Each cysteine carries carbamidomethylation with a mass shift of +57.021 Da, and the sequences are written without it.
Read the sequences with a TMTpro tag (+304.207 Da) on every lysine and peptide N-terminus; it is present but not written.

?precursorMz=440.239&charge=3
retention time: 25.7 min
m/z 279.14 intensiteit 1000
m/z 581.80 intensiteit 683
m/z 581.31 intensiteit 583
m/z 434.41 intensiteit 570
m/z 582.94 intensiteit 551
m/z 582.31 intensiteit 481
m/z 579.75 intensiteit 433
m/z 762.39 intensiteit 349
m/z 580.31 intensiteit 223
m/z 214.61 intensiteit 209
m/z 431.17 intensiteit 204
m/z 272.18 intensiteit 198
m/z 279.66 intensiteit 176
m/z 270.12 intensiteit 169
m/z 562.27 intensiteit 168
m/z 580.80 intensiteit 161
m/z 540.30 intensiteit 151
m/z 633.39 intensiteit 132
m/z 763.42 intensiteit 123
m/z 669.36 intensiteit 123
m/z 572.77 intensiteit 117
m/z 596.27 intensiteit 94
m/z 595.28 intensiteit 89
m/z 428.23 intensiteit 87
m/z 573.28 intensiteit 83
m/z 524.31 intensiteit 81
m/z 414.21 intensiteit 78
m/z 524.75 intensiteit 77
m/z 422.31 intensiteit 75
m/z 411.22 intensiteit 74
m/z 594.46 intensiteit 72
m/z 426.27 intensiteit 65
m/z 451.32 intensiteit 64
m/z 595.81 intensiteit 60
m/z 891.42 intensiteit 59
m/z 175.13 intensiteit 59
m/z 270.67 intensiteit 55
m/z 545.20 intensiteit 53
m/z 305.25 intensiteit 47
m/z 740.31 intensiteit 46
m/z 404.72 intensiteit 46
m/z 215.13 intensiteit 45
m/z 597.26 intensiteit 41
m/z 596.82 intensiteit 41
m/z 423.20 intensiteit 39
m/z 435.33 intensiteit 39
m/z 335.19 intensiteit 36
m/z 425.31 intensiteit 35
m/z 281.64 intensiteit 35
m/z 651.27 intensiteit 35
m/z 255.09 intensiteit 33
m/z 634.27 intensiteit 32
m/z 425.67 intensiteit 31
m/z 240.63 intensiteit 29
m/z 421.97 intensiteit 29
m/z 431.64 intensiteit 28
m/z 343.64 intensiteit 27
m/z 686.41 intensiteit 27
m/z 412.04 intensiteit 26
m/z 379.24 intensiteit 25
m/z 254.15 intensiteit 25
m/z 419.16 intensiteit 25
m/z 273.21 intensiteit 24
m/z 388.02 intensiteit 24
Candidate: EQAEERPR
Probability correct: 0.99
Calculated monoisotopic mass: 1317.6962 Da
Explained intensity: 37%
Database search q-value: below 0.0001
Order taken from the database: E1-Q2
Fragment assignments:
y1 +R 175.13
y2 +P 272.18
y3 +R 428.23
y3(2+) 214.61
y4(2+) +E 279.14
y5 +E 686.41
y5(2+) 343.64
y6(2+) +A 379.24
b2 +EQ 562.27
b3 +A 633.39
b4 +E 762.39
b5 +E 891.42
b6(2+) +R 524.31
b7(2+) +P 572.77
y2-18 254.15
y3-17 411.22
y4-17 540.30
y4-18(2+) 270.12
y5-17 669.36
y3-17+i 412.04
b3+i 634.27
b4+i 763.42

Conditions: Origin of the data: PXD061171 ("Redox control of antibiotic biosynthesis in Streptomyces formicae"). Source species: Streptomyces formicae. Conditions of this sample: material: whole-cell biomass; medium: SFM agar; time: 5 days growth. The digest was prepared with trypsin. Acquired on Orbitrap Eclipse with CID. The fragment scans are low resolution (about ±0.5 m/z).